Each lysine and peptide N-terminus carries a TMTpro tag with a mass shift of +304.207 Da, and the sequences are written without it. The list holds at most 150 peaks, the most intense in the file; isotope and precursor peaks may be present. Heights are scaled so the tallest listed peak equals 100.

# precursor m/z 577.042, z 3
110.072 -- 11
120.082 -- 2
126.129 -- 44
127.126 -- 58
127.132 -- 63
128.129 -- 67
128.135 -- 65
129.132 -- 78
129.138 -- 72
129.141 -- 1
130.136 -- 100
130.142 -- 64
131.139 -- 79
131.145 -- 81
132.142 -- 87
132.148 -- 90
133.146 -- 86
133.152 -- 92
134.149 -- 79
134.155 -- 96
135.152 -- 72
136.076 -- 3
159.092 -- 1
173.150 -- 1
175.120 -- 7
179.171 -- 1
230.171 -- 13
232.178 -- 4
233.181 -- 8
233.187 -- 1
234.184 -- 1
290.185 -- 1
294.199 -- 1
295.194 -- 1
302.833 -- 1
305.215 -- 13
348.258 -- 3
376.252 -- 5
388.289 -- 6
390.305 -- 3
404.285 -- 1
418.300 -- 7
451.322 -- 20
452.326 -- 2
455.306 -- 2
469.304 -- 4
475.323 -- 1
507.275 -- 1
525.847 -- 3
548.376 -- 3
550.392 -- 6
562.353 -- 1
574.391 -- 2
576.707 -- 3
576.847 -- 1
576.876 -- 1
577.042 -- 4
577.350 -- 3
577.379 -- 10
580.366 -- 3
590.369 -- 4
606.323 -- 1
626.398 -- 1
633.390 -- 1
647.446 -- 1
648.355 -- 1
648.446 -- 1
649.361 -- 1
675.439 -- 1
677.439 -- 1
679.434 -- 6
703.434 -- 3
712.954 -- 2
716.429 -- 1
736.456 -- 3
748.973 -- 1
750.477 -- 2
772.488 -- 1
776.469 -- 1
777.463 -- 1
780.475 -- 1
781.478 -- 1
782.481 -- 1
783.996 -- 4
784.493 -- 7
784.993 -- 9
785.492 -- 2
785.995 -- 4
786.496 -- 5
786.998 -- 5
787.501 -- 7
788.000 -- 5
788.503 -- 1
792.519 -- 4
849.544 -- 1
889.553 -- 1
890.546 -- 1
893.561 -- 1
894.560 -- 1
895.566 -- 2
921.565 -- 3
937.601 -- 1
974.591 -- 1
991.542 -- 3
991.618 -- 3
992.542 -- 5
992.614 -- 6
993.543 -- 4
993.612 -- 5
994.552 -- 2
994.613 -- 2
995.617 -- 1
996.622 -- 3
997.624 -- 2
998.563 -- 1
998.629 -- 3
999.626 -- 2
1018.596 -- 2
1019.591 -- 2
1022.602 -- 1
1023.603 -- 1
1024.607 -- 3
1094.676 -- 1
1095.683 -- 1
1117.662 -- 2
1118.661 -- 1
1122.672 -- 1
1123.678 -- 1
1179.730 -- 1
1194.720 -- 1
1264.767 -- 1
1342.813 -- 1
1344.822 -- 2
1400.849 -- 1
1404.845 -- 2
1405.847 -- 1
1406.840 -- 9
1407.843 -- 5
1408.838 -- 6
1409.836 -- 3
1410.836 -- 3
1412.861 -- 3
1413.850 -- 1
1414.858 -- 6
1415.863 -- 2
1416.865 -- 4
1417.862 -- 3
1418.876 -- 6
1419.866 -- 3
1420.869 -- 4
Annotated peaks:
- y1, 451.322
- y2, 550.392
- y3, 679.434
- y4, 792.519
- y5, 921.565
- y6++, 677.439
- b1, 376.252
- b3, 937.601
- b3++, 469.304
- b4++, 525.847
- b5, 1179.730
- b5++, 590.369
- a1, 348.258
- precursor+++, 577.042
- intact tag, 305.215
- tag reporter, 126.129
- tag reporter, 127.126
- tag reporter, 127.132
- tag reporter, 128.129
- tag reporter, 128.135
- tag reporter, 129.132
- tag reporter, 129.138
- tag reporter, 129.141
- tag reporter, 130.136
- tag reporter, 130.142
- tag reporter, 131.139
- tag reporter, 131.145
- tag reporter, 132.142
- tag reporter, 132.148
- tag reporter, 133.146
- tag reporter, 133.152
- tag reporter, 134.149
- tag reporter, 134.155
- tag reporter, 135.152
- y1 isotope, 452.326
Rank 1: AKEIEVK
Probability: 99%
Runners-up: none
PTMs: only the fixed ones
Calculated monoisotopic mass: 1728.0967 Da
Backbone bonds with an ion: 6 of 6
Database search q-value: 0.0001
From protein: Vacuolar protein sorting-associated protein 53 homolog (Vps53, Q8CCB4)
Stretches of unproven order: none

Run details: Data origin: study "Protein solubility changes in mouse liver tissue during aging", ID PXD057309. The analysed material came from Mus musculus. The sample: run type: fraction series; material: liver; fraction: 48. Enzyme: trypsin. Instrument: Orbitrap Exploris 480 (fragmentation by HCD).